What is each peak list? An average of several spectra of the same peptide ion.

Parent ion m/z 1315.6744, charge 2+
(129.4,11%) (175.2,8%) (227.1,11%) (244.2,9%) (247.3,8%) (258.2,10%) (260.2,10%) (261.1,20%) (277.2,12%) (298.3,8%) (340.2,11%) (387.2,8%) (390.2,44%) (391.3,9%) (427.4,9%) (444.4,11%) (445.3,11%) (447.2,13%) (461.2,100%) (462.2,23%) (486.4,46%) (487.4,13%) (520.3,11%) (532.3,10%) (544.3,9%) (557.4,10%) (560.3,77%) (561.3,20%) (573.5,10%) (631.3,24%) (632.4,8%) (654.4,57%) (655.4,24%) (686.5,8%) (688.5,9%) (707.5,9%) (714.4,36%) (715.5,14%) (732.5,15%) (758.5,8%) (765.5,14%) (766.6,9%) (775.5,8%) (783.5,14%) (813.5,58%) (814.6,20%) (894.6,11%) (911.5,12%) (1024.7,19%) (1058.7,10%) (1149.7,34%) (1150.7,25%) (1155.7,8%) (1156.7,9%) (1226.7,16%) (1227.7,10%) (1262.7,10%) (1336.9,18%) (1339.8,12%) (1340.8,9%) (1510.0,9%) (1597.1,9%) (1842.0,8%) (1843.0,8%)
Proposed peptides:
1) AM[+15.9949]EAVATVSSASGLLAMLQEPAPELK - secure
PTMs: oxidation on M2; Molecular formula: C113H192N28O39S2; Calculated mass: 2629.3343 Da; Matched intensity: 29%; Bonds covered: 13 of 25; Residues whose order the peaks leave open: A1-V8, S9-A11, G13-L14, P23-E24, L25-K26
Peak assignments: 260.2: y2, 486.4: y4, 487.4: y4 13C, 557.4: y5, 654.4: y6, 655.4: y6 13C, 765.5: y7-H2O, 766.6: y7-H2O 13C, 783.5: y7, 894.6: y8-NH3, 911.5: y8, 1024.7: y9, 1155.7: y10, 1226.7: y11, 1227.7: y11 13C, 1339.8: y12, 1340.8: y12 13C, 1510.0: y14, 1597.1: y15, 1842.0: y18, 1843.0: y18 13C

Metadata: The sample was sourced from Zea mays. Which fragmentation method? HCD. Fragment masses are of low resolution, good to about 0.5 m/z.